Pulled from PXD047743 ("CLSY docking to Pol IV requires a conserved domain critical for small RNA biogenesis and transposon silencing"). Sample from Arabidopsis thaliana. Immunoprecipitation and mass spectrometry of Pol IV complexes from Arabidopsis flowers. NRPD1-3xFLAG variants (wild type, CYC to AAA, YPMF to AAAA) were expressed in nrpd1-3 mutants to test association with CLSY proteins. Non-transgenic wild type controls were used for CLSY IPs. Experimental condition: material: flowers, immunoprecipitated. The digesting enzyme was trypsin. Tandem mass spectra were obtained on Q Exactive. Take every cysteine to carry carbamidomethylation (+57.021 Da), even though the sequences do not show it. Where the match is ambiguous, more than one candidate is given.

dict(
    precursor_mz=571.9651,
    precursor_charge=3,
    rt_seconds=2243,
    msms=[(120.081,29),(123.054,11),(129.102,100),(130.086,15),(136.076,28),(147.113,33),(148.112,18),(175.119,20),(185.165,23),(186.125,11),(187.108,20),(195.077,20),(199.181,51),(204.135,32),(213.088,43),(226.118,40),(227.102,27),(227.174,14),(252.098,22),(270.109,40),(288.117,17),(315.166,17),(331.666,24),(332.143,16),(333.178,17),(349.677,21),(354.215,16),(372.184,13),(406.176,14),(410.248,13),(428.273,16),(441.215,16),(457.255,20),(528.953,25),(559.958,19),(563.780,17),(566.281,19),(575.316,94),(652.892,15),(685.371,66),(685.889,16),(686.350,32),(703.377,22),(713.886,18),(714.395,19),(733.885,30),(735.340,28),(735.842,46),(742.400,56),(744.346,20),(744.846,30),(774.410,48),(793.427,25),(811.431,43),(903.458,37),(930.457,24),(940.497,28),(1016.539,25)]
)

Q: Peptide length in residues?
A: Residue count: 17.

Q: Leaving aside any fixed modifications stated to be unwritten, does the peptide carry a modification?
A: Yes. On the peptide: acetylation on the N-terminus.

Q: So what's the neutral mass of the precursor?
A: 1712.873 Da. Working: subtract the proton mass 1.00728 from the m/z, then multiply by 3.

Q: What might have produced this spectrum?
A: (ac)-STGGPQKLEAQGGKEGK
Est. probability: 99%

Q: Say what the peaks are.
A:
147.113: y1
204.135: y2
333.178: y3
575.316: y6
703.377: y7
774.410: y8
903.458: y9
1016.539: y10
685.371: y13^2
713.886: y14^2
742.400: y15^2
528.953: y16^3
288.117: b3
349.677: b7^2
811.431: b8
129.102: y1-H2O
130.086: y1-NH3
186.125: y2-H2O
187.108: y2-NH3
315.166: y3-H2O
686.350: y7-NH3
733.885: y15-NH3^2
213.088: b2-H2O
270.109: b3-H2O
793.427: b8-H2O
226.118: internal-PQ
354.215: internal-PQK